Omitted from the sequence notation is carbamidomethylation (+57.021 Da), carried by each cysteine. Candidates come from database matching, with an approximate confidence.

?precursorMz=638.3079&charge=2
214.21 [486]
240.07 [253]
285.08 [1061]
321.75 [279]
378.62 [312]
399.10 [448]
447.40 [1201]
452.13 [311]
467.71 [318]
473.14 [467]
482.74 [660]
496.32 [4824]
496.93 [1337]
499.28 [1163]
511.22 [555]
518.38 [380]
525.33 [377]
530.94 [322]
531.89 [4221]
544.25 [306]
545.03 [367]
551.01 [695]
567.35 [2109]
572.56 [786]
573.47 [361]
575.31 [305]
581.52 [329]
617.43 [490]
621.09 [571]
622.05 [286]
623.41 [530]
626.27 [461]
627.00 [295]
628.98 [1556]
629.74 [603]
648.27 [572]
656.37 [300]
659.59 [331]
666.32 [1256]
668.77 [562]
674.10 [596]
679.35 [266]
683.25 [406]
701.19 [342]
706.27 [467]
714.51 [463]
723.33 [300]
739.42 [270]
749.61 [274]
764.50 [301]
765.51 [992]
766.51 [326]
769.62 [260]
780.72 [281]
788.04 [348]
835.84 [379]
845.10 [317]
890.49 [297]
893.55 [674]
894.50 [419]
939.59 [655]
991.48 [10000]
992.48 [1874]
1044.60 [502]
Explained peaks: 991.48: y9, 496.32: y9++, 531.89: y10++, 567.35: y11++, 992.48: y9 M+1, 628.98: prec-H2O++, 666.32: y6, 447.40: y9-H3PO4++, 499.28: y5, 285.08: b4, 765.51: y7, 893.55: y9-H3PO4, 648.27: y6-H2O, 511.22: b6, 766.51: y7 M+1, 679.35: b8-H3PO4
ID: AAAAPEVS(ph)PLGGR
Est. probability: 0.99
Modifications: phosphorylation on S8 | Chemical formula: C51H87N16O20P | Monoisotopic mass: 1274.6020 Da | Precursor mass error: -0.6 ppm | Intensity explained: 62% | Bonds covered: 6 of 12 | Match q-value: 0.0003 | Measured neutral mass: 1274.601 Da

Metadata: Phosphopeptide-enriched digests of Chlamydomonas cells analysed by LC-MS/MS on an LTQ Orbitrap. Conditions of this sample: organism: Chlamydomonas reinhardtii; material: cells; genotype: tar1-1 mutant; medium: photoautotrophic, nitrogen-deficient, air with 5% CO2. Proteolysis was carried out with trypsin. Mass spectrometer used: LTQ Orbitrap. Low-resolution MS/MS; allow 0.5 m/z on fragment masses.